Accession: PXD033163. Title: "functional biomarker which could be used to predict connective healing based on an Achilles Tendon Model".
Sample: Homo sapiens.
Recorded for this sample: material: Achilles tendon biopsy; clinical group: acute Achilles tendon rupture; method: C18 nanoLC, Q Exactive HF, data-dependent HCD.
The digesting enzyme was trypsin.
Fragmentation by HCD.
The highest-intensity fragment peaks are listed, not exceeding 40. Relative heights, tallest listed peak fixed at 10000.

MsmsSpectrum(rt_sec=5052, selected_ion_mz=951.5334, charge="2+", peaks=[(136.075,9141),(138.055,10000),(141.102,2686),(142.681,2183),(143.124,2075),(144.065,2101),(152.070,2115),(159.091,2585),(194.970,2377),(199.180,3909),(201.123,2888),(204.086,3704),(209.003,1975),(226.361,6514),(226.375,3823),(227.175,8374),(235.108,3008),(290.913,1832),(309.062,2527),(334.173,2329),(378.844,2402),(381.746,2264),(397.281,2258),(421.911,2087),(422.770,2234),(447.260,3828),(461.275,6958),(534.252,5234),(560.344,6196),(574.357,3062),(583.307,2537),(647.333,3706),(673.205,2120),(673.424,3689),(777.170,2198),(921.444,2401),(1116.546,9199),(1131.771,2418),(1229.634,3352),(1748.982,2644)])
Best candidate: LLIYAVLPTGDVIGD(cam)SAK (0.35)
Peak annotations:
136.075 → Y immonium
199.180 → a2
201.123 → y2-NH3
227.175 → b2
334.173 → int YAV
447.260 → int IYAV
461.275 → int LIYA
534.252 → y5
574.357 → b5
583.307 → int PTGDVI
647.333 → y6
673.424 → b6
1116.546 → y11
1229.634 → y12